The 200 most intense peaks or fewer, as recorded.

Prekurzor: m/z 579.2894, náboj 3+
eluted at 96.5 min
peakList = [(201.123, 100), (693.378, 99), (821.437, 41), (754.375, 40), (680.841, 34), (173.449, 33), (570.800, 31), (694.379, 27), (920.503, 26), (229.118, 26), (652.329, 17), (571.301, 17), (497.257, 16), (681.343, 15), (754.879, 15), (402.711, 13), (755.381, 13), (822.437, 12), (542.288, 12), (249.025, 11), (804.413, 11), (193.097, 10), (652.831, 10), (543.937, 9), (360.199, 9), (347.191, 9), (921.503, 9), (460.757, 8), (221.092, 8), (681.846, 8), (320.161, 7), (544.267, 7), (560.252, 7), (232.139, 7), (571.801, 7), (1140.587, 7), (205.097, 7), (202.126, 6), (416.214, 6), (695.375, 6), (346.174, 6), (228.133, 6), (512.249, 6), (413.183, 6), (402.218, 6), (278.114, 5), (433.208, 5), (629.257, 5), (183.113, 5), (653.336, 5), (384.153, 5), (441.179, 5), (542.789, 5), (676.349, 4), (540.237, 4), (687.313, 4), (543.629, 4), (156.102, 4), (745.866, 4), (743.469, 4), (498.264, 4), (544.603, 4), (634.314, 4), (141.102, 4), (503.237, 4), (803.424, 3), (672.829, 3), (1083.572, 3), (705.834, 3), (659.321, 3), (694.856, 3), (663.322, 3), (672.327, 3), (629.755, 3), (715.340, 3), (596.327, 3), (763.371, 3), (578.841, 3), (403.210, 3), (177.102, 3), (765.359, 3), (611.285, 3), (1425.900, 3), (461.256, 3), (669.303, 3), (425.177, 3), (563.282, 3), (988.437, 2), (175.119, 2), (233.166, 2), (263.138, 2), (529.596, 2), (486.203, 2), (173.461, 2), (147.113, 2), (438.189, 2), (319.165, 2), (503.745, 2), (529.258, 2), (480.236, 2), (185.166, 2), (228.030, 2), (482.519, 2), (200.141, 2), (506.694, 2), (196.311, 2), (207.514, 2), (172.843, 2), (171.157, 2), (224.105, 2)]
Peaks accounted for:
175.12: y1+
177.10: int(FG-CO)
193.10: int(GY-CO)
200.14: int(VQ-CO)
201.12: a2+
202.13: a2+ iso1
205.10: int(FG)
221.09: int(GY)
228.13: int(VQ)
229.12: b2+
232.14: y2+
263.14: int(YV)
278.11: int(GYG)
320.16: int(GYV)
347.19: y6++
360.20: y3+
384.15: int(YGY)
402.71: y7-NH3++
403.21: y7-NH3++ iso1
433.21: b4+
441.18: int(GYGY)
460.76: y8++
461.26: y8++ iso1
480.24: y4-NH3+
497.26: y4+
498.26: y4+ iso1
542.29: y9++
542.79: y9++ iso1
570.80: y10++
571.30: y10++ iso1
571.80: y10++ iso2
596.33: y5+
652.33: y11++
652.83: y11++ iso1
653.34: y11++ iso2
672.33: y12-NH3++
672.83: y12-NH3++ iso1
676.35: y6-NH3+
680.84: y12++
681.34: y12++ iso1
681.85: y12++ iso2
693.38: y6+
694.38: y6+ iso1
745.87: y13-NH3++
754.38: y13++
754.88: y13++ iso1
755.38: y13++ iso2
804.41: y7-NH3+
821.44: y7+
822.44: y7+ iso1
920.50: y8+
921.50: y8+ iso1
1083.57: y9+
1140.59: y10+
Sequences that fit:
* DIFGYGYVQPVHQGR - 99%
Theoretical neutral mass: 1734.8478 Da; Mass error: -0.8 ppm; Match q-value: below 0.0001; Source protein: Tryptophanase (ABID13_005285, A0A3E2VBV3); Precursor neutral mass: 1734.846 Da

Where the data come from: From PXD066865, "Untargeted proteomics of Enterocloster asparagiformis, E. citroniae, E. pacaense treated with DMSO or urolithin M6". Conditions of this sample: material: cell lysate; treatment: vehicle (DMSO); time: 4 h. The protein sample was treated with trypsin for digestion. The mass spectrometer was Orbitrap Fusion.